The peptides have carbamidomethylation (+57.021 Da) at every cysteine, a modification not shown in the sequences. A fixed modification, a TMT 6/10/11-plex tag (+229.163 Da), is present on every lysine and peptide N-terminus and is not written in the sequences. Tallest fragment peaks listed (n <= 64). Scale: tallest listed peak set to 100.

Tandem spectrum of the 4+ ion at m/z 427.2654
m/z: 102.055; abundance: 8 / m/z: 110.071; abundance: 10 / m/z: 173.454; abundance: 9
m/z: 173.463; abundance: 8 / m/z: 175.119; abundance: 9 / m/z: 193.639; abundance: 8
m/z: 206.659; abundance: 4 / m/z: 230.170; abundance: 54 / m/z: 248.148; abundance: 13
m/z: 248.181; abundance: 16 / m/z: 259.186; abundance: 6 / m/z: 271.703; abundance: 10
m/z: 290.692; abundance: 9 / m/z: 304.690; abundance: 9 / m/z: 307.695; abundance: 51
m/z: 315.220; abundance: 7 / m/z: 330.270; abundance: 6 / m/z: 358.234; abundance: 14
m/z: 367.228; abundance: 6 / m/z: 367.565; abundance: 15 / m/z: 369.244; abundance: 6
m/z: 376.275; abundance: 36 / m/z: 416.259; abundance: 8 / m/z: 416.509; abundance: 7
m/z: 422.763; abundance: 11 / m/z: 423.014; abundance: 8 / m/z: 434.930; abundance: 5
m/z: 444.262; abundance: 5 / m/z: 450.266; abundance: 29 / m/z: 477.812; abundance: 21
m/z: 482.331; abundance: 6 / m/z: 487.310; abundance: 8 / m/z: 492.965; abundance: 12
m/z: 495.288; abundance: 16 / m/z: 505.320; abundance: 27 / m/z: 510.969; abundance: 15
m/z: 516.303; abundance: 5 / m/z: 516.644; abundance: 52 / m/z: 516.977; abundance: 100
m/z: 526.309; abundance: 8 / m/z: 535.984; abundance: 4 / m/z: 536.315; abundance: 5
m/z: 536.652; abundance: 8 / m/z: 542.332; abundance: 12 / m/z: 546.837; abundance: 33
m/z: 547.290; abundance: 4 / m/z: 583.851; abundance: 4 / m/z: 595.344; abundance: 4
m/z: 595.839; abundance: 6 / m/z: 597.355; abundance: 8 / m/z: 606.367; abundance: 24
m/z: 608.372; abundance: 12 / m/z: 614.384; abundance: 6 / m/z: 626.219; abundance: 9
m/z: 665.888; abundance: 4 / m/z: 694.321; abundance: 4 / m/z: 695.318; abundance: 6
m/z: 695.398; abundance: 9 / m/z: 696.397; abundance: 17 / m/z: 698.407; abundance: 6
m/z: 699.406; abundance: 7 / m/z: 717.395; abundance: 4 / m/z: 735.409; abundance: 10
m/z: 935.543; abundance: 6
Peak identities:
230.170 tag ion
307.695 b3^2+
376.275 y1
546.837 y5^2+
505.320 y2
606.367 y3
477.812 b4-NH3^2+
367.565 b5^3+
542.332 b5-NH3^2+
422.763 precursor-H2O^4+
735.409 y4
487.310 y2-H2O
102.055 Imm-E
597.355 b3-NH3
423.014 precursor-NH3^4+
193.639 b1^2+
614.384 b3
482.331 b2-NH3
595.839 y6-NH3^2+
444.262 b7^3+
717.395 y4-H2O
595.344 y6-H2O^2+
665.888 b7^2+
Sequence: RLDKETEK - 99%
Modifications: only the fixed ones
Molecular formula: C66[13C]12H135N16[15N]3O22
Precursor error: -1.0 ppm
Bonds covered: 6 of 7
Protein: Ceramide transfer protein (CERT1, Q9Y5P4)
Protein positions: 276-283
Organism: Homo sapiens
Residues whose order the peaks leave open: L2-D3

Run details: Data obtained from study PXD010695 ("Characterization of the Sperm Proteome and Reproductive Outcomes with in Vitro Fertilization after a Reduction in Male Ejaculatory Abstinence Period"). This sample is of Homo sapiens origin. The proteins were cleaved with trypsin. The peptide ions were fragmented by HCD; the mass spectrometer was Orbitrap Fusion.